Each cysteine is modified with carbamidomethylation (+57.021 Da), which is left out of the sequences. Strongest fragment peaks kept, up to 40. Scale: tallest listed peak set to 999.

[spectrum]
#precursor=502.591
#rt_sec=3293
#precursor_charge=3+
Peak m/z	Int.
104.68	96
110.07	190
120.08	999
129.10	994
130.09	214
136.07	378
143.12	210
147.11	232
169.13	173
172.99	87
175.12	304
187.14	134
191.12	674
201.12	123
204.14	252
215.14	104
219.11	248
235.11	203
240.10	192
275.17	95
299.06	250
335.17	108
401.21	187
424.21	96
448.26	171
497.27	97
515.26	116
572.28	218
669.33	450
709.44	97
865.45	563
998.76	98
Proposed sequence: AFYMKPVPGNPER
Reliability: confident, 99%
Competing matches: none
Modified residues: none
Chemical formula: C69H104N18O18S
Calculated mass: 1504.7497 Da
Backbone bonds with an ion: 8 of 12
Peaks accounted for: 120.08 -> immonium F; 136.07 -> immonium Y; 175.12 -> y1; 191.12 -> a2; 219.11 -> b2; 335.17 -> y6 2+; 401.21 -> y3; 497.27 -> y9 2+; 515.26 -> y4; 572.28 -> y5; 669.33 -> y6; 865.45 -> y8

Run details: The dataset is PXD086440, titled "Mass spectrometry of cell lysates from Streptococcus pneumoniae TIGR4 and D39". The study covers Streptococcus pneumoniae TIGR4 and Streptococcus pneumoniae D39. Protein digestion was performed with trypsin. Spectrometer: Q Exactive HF.